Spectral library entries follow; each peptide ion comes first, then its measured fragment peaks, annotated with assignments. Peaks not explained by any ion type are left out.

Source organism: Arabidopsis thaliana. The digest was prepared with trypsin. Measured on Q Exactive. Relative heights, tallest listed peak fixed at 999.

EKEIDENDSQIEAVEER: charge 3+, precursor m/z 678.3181
1188.5070 ... 134 b10, 845.4430 ... 512 y7, 732.3570 ... 999 y6, 714.3440 ... 132 y6-H2O, 603.3130 ... 685 y5,
597.2920 ... 92 b5-H2O, 532.2770 ... 276 y4, 482.2670 ... 132 b4-H2O, 433.2060 ... 248 y3, 369.1780 ... 94 b3-H2O,
304.1630 ... 293 y2, 258.1460 ... 75 b2, 240.1360 ... 183 b2-H2O, 175.1200 ... 303 y1, 158.0930 ... 72 y1-NH3
Probability correct: 99%

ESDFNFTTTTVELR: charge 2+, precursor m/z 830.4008
1328.6949 ... 97 y11, 1181.6240 ... 406 y10, 1164.5950 ... 92 y10-NH3, 1067.5790 ... 547 y9, 920.5090 ... 999 y8,
819.4610 ... 541 y7, 722.2820 ... 90 b6-H2O, 718.4100 ... 275 y6, 617.3660 ... 155 y5, 576.1980 ... 70 b5-NH3,
516.3160 ... 81 y4, 461.1690 ... 72 b4-H2O, 417.2480 ... 154 y3, 377.1470 ... 75 internal DFN, 332.1100 ... 175 b3,
314.0990 ... 192 b3-H2O, 288.2040 ... 245 y2, 262.1200 ... 145 internal FN, 234.1250 ... 33 internal FN-CO, 201.1240 ... 55 internal TV,
199.0720 ... 123 b2-H2O, 189.0880 ... 32 a2, 175.1200 ... 259 y1, 173.1300 ... 34 internal TV-CO, 120.0820 ... 686 F immonium
Probability correct: 99%

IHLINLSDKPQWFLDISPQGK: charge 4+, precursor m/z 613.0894
1004.5430 ... 49 y9, 906.5090 ... 98 b8, 857.4770 ... 308 y8, 796.9370 ... 48 b13++, 791.4820 ... 39 b7,
787.3810 ... 45 internal PQWFLD, 744.3920 ... 610 y7, 723.4030 ... 121 b12++, 714.8910 ... 45 b12-NH3++, 704.4490 ... 232 b6,
676.4570 ... 37 a6, 629.3650 ... 305 y6, 621.8490 ... 102 b11-NH3++, 591.3640 ... 334 b5, 574.3360 ... 57 b5-NH3,
563.3680 ... 43 a5, 559.2670 ... 52 internal PQWF, 540.2980 ... 45 internal KPQW, 516.2800 ... 664 y5, 498.2690 ... 93 y5-H2O,
477.3210 ... 165 b4, 449.3250 ... 43 a4, 429.2470 ... 999 y4, 411.2360 ... 110 y4-H2O, 376.1890 ... 42 internal FLD,
364.2360 ... 695 b3, 346.2250 ... 45 b3-H2O, 341.2200 ... 53 internal LIN, 332.1940 ... 86 y3, 315.1670 ... 119 y3-NH3,
314.1840 ... 62 y3-H2O, 313.1520 ... 47 internal SPQ, 295.1410 ... 51 internal SPQ-H2O, 283.1410 ... 74 internal PQG, 251.1510 ... 798 b2,
229.1190 ... 98 internal LD, 226.1190 ... 497 internal PQ, 223.1560 ... 117 a2, 215.1270 ... 43 y4++, 204.1350 ... 151 y2,
201.1240 ... 213 internal LS, 198.1250 ... 72 internal PQ-CO, 159.0920 ... 416 W immonium, 129.1030 ... 132 y1-H2O, 120.0820 ... 871 F immonium
Probability correct: 99%

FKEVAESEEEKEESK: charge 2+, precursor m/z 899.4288
1564.7061 ... 85 b13, 1522.6899 ... 317 y13, 1504.6580 ... 106 y13-H2O, 1418.6360 ... 29 b12-NH3, 1393.6360 ... 329 y12,
1294.5710 ... 593 y11, 1276.5540 ... 73 y11-H2O, 1223.5350 ... 313 y10, 1205.5190 ... 77 y10-H2O, 1178.5220 ... 78 b10,
1160.5070 ... 71 b10-H2O, 1094.4919 ... 365 y9, 1049.4900 ... 40 b9, 1007.4480 ... 101 y8, 990.4090 ... 29 y8-NH3,
920.4370 ... 32 b8, 890.4230 ... 140 parent-H2O++, 878.4100 ... 97 y7, 826.3930 ... 138 y14++ isotope, 825.8960 ... 77 y14++,
791.3900 ... 34 b7, 761.8400 ... 148 y13++, 749.3670 ... 127 y6, 704.3640 ... 114 b6, 620.3300 ... 164 y5,
575.3240 ... 119 b5, 547.3270 ... 33 a5, 504.2840 ... 206 b4, 492.2330 ... 125 y4, 476.2900 ... 36 a4,
429.1970 ... 30 internal EVAE, 428.2530 ... 30 internal KEVA, 405.2150 ... 487 b3, 387.2040 ... 140 b3-H2O, 363.1910 ... 139 y3,
357.2170 ... 40 internal KEV, 345.1770 ... 44 y3-H2O, 276.1720 ... 432 b2, 234.1460 ... 228 y2, 229.1200 ... 39 internal EV,
201.1240 ... 37 internal EV-CO, 147.1130 ... 95 y1, 130.0870 ... 35 y1-NH3, 129.1030 ... 999 y1-H2O, 120.0820 ... 70 F immonium
Probability correct: 99%

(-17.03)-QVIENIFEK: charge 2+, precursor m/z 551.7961
892.4870 ... 137 y7, 779.3980 ... 999 y6, 761.3880 ... 329 y6-H2O, 680.3670 ... 100 b6, 650.3550 ... 659 y5,
633.3240 ... 98 y5-NH3, 567.2770 ... 37 b5, 536.3120 ... 262 y4, 504.2480 ... 98 internal ENIF, 470.2640 ... 36 internal IENI,
453.2370 ... 58 b4, 423.2260 ... 811 y3, 390.2050 ... 46 y6++, 375.2040 ... 76 internal NIF, 357.1790 ... 421 internal IEN,
339.1680 ... 174 internal IEN-H2O, 324.1940 ... 217 b3, 296.1990 ... 174 a3, 277.1200 ... 148 internal FE, 276.1570 ... 297 y2,
261.1600 ... 66 internal IF, 258.1460 ... 315 y2-H2O, 249.1250 ... 84 internal FE-CO, 244.0940 ... 284 internal EN, 243.1350 ... 279 internal IE,
233.1660 ... 57 internal IF-CO, 228.1360 ... 175 internal NI, 226.0840 ... 125 internal EN-H2O, 216.0990 ... 18 internal EN-CO, 215.1410 ... 227 internal IE-CO,
211.1090 ... 113 b2, 200.1410 ... 134 internal NI-CO, 183.1140 ... 529 a2, 147.1140 ... 382 y1, 130.0870 ... 218 y1-NH3,
129.1030 ... 220 y1-H2O, 120.0820 ... 297 F immonium
Probability correct: 99%

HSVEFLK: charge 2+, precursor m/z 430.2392
722.4110 ... 326 y6, 695.3500 ... 47 b6-H2O, 635.3790 ... 133 y5, 617.3610 ... 160 y5-H2O, 600.2810 ... 500 b5,
582.2730 ... 238 b5-H2O, 572.2860 ... 270 a5, 536.3130 ... 49 y4, 463.2210 ... 138 internal SVEF, 453.2100 ... 557 b4,
435.2010 ... 123 b4-H2O, 421.2340 ... 188 parent-H2O++, 407.2670 ... 149 y3, 376.1890 ... 53 internal VEF, 324.1660 ... 49 b3,
316.1520 ... 233 internal SVE, 306.1560 ... 43 b3-H2O, 298.1400 ... 63 internal SVE-H2O, 260.1980 ... 227 y2, 229.1210 ... 96 internal VE,
225.1000 ... 428 b2, 207.0880 ... 51 b2-H2O, 187.1090 ... 193 internal SV, 169.0970 ... 47 internal SV-H2O, 159.1140 ... 56 internal SV-CO,
147.1140 ... 764 y1, 130.0870 ... 755 y1-NH3, 129.1030 ... 999 y1-H2O, 120.0820 ... 652 F immonium
Probability correct: 99%